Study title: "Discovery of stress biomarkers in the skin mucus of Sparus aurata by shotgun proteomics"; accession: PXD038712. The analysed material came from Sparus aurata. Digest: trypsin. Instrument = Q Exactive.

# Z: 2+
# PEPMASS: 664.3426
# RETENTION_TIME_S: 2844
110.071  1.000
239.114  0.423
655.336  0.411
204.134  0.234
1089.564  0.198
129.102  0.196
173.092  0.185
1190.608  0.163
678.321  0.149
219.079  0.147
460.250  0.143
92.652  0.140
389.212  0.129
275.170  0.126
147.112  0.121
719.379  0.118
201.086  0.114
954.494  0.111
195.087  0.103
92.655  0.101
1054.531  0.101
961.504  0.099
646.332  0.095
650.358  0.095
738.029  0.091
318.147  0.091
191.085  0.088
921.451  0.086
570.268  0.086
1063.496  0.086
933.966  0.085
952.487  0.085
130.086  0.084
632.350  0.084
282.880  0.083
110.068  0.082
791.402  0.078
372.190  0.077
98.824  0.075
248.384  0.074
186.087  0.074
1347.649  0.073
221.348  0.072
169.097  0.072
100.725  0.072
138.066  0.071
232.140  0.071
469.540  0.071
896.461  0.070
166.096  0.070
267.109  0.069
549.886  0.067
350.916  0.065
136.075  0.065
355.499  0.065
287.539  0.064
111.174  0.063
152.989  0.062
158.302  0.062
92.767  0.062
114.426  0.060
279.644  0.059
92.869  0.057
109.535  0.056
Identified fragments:
147.112  y1
204.134  y2
275.170  y3
389.212  y4
460.250  y5
678.321  y7
791.402  y8
961.504  y10
1089.564  y12
1190.608  y13
239.114  b2
650.358  b7
129.102  y1-18
130.086  y1-17
372.190  y4-17
632.350  b7-18
719.379  b8-18
921.451  b10-18
655.336  precursor-18^2+
186.087  internal AN
191.085  internal SM-28
219.079  internal SM
110.071  imm H
Candidates, best first:
- HTGAGILSMANAGK [high]
PTMs: none
Molecular formula: C55H94N18O18S
Monoisotopic mass: 1326.6714 Da
Explained intensity: 57%
Backbone bonds with an ion: 10 of 13
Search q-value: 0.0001
Observed mass: 1326.671 Da